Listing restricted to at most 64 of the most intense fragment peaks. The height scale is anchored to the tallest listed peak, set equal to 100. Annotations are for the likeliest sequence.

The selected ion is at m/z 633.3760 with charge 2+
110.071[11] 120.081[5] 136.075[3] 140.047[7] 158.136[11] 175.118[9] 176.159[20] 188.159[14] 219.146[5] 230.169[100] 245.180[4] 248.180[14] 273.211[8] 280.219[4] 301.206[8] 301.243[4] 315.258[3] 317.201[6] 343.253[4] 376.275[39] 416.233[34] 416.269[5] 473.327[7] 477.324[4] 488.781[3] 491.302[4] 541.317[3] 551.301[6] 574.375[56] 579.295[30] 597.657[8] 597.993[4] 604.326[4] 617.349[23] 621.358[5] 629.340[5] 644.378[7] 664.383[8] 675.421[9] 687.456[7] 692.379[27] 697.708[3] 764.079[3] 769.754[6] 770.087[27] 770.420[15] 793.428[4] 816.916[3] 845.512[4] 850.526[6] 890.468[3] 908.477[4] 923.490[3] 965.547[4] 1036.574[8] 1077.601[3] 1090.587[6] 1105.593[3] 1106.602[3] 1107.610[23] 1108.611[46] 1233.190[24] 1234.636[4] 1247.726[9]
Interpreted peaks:
* 376.275 = y1+
* 477.324 = y2+
* 574.375 = y3+
* 687.456 = y4+
* 850.526 = y5+
* 965.547 = y6+
* 301.206 = b1+
* 416.233 = b2+
* 579.295 = b3+
* 692.379 = b4+
* 273.211 = a1+
* 551.301 = a3+
* 664.383 = a4+
* 136.075 = Imm-Y
* 230.169 = whole tag
Best hit: [+229.1629]-ADYIPTK[+229.1629] [99%]
Mods: a TMT 6/10/11-plex tag on the N-terminus and a TMT 6/10/11-plex tag on K7 | Matched intensity: 45% | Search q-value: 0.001 | Precursor neutral mass: 1264.737 Da | Order not shown by the fragments: none

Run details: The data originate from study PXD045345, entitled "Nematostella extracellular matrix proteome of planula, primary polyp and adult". Origin (species): Nematostella vectensis. Recorded for this sample: material: decellularized mesoglea (extracellular matrix). Protease used: trypsin. Instrument for these spectra: Q Exactive.